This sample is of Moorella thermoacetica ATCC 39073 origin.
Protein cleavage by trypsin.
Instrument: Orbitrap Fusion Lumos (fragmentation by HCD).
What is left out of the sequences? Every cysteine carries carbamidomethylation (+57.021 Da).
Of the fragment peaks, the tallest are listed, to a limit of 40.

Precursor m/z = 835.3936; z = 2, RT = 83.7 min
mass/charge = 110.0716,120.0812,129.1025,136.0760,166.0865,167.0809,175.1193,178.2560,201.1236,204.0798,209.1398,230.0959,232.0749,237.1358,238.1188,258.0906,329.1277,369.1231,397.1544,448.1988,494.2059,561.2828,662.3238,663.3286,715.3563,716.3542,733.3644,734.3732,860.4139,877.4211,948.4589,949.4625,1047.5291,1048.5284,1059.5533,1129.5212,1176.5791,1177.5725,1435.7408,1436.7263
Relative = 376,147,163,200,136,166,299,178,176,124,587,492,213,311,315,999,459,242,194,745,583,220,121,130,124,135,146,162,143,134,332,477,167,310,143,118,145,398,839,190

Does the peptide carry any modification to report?
Negative.

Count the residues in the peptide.
15 residues.

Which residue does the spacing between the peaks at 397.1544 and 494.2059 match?
The separation is 97.0515, consistent with proline (P) at residue mass 97.0528.

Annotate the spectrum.
y1 +F 166.0865 | y3 +CA 397.1544 | y4 +P 494.2059 | b3 +YFH 448.1988 | b4 +I 561.2828 | b6 +TA 733.3644 | b8 +SG 877.4211 | b9 +A 948.4589 | b10 +V 1047.5291 | b11 +E 1176.5791 | b6-H2O 715.3563 | internal-PCA 329.1277 | immonium H 110.0716 | immonium F 120.0812 | immonium Y 136.0760

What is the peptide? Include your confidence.
YFHITASGAVEPCAF (confidence 0.90)

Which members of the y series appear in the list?
y1, y3 and y4.